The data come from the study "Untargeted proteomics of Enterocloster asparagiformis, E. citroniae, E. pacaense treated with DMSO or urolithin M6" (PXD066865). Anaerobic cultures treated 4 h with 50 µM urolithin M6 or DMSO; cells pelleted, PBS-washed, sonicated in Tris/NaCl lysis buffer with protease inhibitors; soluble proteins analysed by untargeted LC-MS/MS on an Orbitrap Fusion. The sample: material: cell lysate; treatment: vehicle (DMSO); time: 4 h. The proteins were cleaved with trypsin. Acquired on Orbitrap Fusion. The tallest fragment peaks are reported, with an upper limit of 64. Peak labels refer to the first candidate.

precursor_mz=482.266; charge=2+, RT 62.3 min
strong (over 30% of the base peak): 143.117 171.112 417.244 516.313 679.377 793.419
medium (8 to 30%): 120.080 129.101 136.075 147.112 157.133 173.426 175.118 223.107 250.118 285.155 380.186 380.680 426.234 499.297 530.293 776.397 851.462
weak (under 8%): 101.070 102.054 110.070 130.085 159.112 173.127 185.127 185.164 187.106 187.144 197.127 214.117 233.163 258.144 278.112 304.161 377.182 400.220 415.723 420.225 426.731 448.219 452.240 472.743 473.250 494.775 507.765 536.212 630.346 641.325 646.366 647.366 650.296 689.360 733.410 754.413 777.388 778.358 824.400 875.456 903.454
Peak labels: 102.054 = Imm-E, 136.075 = Imm-Y, 143.117 = a2, 171.112 = b2, 175.118 = y1, 214.117 = internal-VN, 250.118 = internal-NY-CO, 278.112 = internal-NY, 285.155 = b3, 304.161 = y2, 377.182 = internal-VNY, 400.220 = y3-NH3, 417.244 = y3, 420.225 = a4, 448.219 = b4, 516.313 = y4, 679.377 = y5, 776.397 = y6-NH3, 793.419 = y6, 875.456 = y7-NH3
Peptide matches:
1. AVNYVIER | 99%
PTMs: none
Chemical formula: C43H70N12O13
Calculated mass: 962.5185 Da
Organism: Enterocloster hominis
Precursor neutral mass: 962.517 Da